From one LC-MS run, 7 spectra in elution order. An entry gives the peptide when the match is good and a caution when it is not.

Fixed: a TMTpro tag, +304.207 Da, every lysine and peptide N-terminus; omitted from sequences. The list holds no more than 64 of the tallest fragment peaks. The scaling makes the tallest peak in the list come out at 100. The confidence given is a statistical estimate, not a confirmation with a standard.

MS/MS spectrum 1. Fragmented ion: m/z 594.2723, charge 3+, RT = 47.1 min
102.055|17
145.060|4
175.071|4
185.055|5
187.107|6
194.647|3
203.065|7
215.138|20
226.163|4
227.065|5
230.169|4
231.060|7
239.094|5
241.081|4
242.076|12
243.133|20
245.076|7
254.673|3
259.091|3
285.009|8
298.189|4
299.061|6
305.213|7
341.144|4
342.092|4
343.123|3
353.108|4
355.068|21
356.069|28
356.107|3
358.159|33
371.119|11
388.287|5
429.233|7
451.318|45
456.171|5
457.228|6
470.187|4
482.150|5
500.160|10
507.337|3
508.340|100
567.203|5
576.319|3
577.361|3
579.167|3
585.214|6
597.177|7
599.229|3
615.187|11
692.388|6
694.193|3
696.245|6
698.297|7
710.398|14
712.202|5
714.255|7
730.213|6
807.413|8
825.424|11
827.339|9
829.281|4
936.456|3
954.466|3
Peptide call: no peptide assigned

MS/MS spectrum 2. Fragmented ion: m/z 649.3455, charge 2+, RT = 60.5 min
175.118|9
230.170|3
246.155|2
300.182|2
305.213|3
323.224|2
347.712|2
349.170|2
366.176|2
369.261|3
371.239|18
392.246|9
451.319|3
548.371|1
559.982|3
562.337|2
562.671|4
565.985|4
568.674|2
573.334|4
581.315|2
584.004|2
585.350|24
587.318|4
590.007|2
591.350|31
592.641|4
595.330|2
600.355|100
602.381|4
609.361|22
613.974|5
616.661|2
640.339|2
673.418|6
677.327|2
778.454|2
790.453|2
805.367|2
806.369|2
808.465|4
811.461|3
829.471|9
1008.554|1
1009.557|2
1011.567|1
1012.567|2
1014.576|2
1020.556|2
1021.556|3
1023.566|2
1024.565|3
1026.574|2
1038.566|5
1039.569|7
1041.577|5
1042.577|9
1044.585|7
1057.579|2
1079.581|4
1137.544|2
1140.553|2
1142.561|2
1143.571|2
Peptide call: SPLASS(+79.97)PVR (highly likely); SPLAS(+79.97)SPVR (less likely)
The peaks do not settle the modification site.
Modifications: phosphorylation on S6; Error: +0.1 ppm; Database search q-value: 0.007
Peak labels under the best match: 600.355 is p-98^2 | 371.239 is y3 | 392.246 is b1 | 175.118 is y1 | 829.471 is b6-98 | 673.418 is b4 | 808.465 is y8-98 | 602.381 is b3 | 305.213 is intact tag | 640.339 is p-18^2

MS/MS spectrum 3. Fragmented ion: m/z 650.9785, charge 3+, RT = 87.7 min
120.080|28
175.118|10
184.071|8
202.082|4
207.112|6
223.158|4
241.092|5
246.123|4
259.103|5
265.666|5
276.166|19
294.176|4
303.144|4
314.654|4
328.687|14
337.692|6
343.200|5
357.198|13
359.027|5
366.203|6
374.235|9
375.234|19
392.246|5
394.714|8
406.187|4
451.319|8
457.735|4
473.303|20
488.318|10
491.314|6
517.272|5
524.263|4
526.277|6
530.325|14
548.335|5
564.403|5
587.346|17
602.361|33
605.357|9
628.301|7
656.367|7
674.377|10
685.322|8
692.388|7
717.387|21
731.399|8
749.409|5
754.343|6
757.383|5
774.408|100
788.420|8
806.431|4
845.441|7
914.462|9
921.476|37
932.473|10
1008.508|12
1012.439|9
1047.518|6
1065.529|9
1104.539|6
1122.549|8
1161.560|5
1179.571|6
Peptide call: no reliable match

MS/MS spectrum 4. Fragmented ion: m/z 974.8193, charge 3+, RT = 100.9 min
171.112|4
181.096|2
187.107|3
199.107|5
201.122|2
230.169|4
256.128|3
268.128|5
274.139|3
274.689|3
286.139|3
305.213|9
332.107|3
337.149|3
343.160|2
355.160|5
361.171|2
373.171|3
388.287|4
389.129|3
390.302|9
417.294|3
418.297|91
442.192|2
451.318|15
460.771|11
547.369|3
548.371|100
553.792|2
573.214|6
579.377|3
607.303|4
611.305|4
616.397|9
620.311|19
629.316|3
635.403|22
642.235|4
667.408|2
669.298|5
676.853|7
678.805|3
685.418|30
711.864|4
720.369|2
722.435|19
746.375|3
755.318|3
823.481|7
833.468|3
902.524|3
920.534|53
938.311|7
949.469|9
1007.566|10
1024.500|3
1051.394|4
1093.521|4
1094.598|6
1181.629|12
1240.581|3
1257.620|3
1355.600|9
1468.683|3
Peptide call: LPTS(+79.97)PSGSEDLSSVSSSPTSSPK (highly likely)
Modifications: phosphorylation on S4; Error: -1.5 ppm; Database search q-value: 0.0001
Peak labels: 548.371 is y2 | 418.297 is b1 | 920.534 is y6 | 685.418 is b4-98 | 635.403 is y3 | 722.435 is y4 | 451.318 is y1 | 1181.629 is y9 | 460.771 is y6^2 | 1007.566 is y7 | 1355.600 is b10 | 390.302 is a1 | 305.213 is intact tag | 616.397 is b3 | 949.469 is b6-18 | 823.481 is y5 | 1094.598 is y8 | 573.214 is internal PSGSED | 268.128 is internal SPT-18 | 199.107 is internal PT | 171.112 is internal PT-28 | 1093.521 is b8-18 | 1468.683 is b11 | 373.171 is internal SSPT | 256.128 is internal SSV-18 | 902.524 is y6-18 | 187.107 is internal SV | 1024.500 is b7 | 1240.581 is b9 | 274.689 is y2^2 | 286.139 is internal SPT | 274.139 is internal SSV | 1257.620 is b10-98 | 389.129 is internal GSED | 332.107 is internal SED | 201.122 is internal LS | 181.096 is internal PT-18 | 361.171 is internal SSVS

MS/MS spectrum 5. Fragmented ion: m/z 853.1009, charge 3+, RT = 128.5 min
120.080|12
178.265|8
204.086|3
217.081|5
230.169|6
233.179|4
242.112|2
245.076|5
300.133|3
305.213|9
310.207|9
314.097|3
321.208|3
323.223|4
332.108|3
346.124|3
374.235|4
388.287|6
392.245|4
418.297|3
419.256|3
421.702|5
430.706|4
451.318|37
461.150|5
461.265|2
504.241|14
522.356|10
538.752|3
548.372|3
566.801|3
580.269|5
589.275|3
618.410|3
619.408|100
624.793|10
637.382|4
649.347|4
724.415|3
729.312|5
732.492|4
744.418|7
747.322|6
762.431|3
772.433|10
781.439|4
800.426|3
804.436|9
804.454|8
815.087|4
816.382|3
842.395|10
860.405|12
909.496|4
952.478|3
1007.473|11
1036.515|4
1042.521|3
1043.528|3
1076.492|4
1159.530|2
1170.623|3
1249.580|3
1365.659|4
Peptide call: SS(+79.97)STLFSTAVDTDEIPAK (more likely than not); SSS(+79.97)TLFSTAVDTDEIPAK (less likely); S(+79.97)SSTLFSTAVDTDEIPAK (less likely)
The peaks do not settle the modification site.
Peak labels under the best match: 619.408 is y3 | 451.318 is y1 | 120.080 is imm(F) | 860.405 is b5 | 1007.473 is b6 | 522.356 is y2 | 842.395 is b5-18 | 310.207 is y3^2 | 305.213 is intact tag | 747.322 is b4 | 217.081 is internal DT | 461.150 is internal DTDE | 245.076 is internal DE | 729.312 is b4-18 | 909.496 is b6-98 | 392.245 is b1 | 1076.492 is b7-18 | 1365.659 is b10 | 732.492 is y4 | 649.347 is b4-98 | 346.124 is internal TDE | 332.108 is internal DTD | 314.097 is internal DTD-18 | 762.431 is b5-98 | 461.265 is b2-98

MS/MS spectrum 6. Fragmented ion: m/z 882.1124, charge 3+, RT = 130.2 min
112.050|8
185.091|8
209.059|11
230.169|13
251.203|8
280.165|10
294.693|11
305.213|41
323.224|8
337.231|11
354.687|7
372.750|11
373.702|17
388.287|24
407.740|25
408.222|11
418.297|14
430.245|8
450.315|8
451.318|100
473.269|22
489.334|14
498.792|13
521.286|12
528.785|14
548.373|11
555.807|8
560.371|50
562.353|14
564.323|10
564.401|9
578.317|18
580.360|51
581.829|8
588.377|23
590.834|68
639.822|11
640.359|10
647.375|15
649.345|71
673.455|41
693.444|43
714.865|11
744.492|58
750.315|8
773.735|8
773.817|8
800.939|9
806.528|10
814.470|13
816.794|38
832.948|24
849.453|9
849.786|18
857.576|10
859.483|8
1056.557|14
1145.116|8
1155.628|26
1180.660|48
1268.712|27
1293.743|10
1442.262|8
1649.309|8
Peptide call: SEQPLS(+79.97)QVLPSLS(+79.97)PEHK (highly likely)
Modifications: phosphorylation on S6 and phosphorylation on S13; Error: -2.0 ppm
Peak labels: 451.318 is y1 | 649.345 is b3 | 590.834 is y8-98^2 | 1180.660 is y8-98 | 305.213 is intact tag | 1268.712 is b9-98 | 1155.628 is b8-98 | 407.740 is y4^2 | 588.377 is y2 | 849.786 is p-98^3 isotope | 647.375 is y9-98^2 | 1056.557 is b7-98 | 814.470 is y4 | 498.792 is y6-98^2 | 521.286 is b2 | 639.822 is y8^2 | 294.693 is y2^2 | 1293.743 is y9-98 | 849.453 is p-98^3 | 859.483 is b5 | 185.091 is internal PS

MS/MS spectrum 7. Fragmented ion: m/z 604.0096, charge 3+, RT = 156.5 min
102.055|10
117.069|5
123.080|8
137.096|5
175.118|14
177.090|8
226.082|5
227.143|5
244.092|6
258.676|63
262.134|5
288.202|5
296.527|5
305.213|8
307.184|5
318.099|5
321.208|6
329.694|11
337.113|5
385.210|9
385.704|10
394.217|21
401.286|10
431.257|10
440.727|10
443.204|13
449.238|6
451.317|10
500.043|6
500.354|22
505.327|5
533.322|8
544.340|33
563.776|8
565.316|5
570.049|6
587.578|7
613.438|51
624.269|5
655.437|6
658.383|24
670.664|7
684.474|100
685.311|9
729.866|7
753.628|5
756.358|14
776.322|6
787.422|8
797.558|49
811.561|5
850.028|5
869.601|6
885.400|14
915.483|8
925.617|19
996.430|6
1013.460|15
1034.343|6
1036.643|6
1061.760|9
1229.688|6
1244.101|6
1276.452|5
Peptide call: GS(+79.97)LNEQIALVLIR (almost certain)
Modifications: phosphorylation on S2; Error: -0.9 ppm; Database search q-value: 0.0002
Peak labels: 684.474 is y6 | 613.438 is y5 | 797.558 is y7 | 544.340 is b3-98 | 658.383 is b4-98 | 500.354 is y4 | 925.617 is y8 | 1013.460 is b6 | 756.358 is b4 | 175.118 is y1 | 885.400 is b5 | 401.286 is y3 | 431.257 is b2-98 | 102.055 is imm(E) | 915.483 is b6-98 | 305.213 is intact tag | 787.422 is b5-98 | 244.092 is internal NE | 1036.643 is y9-18 | 996.430 is b6-17 | 288.202 is y2 | 226.082 is internal NE-18

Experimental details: TMT-labelled peptides enriched for phosphopeptides (pS/pT/pY), fractionated, analysed by LC-MS with a 180 min gradient. Cleaved with trypsin. Fragmentation: HCD.